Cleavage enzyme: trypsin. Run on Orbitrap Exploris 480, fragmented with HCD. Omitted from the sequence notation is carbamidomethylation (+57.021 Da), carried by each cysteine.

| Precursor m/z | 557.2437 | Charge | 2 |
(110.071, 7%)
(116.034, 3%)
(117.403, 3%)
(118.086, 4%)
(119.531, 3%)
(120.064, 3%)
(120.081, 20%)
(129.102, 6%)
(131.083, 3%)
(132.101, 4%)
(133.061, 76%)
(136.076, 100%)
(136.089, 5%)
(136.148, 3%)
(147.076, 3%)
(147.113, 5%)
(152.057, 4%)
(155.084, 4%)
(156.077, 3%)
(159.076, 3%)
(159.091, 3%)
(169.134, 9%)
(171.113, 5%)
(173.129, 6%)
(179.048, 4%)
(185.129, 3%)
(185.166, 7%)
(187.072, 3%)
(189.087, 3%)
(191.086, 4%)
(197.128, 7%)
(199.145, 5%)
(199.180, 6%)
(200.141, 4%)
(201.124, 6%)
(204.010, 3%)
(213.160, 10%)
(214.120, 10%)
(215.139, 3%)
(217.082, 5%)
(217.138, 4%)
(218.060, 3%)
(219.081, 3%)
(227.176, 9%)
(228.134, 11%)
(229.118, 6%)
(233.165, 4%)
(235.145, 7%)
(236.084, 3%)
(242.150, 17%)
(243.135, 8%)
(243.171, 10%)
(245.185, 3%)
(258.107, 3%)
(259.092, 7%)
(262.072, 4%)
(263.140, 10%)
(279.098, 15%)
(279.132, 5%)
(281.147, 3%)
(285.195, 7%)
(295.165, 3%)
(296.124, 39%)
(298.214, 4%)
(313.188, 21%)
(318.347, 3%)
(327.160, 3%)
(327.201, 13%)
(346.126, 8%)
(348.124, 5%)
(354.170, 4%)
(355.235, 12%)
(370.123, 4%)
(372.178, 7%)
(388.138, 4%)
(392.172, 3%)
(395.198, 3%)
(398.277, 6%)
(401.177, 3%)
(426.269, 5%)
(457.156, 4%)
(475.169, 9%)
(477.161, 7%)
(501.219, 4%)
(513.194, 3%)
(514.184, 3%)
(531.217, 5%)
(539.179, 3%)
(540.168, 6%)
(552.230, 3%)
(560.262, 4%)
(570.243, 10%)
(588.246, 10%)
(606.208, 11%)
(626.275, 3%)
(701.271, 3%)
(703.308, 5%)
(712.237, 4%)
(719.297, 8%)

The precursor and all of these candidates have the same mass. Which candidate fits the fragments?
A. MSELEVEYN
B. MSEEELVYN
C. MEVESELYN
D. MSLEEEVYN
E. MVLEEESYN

B
Matched b and y ions: 4 for A, 8 for B, 2 for C, 5 for D and 2 for E.

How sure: confident
Marked peaks:
y1 133.061
y2 296.124
y3 395.198
b2 219.081
b3 348.124
b4 477.161
b5 606.208
b6 719.297
y1-NH3 116.034
y2-NH3 279.098
b6-H2O 701.271
a2 191.086
internal SEE 346.126
internal EEE-H2O 370.123
internal EEL 372.178
internal EEE 388.138
internal SEEE 475.169
internal EEEL 501.219
imm. Y 136.076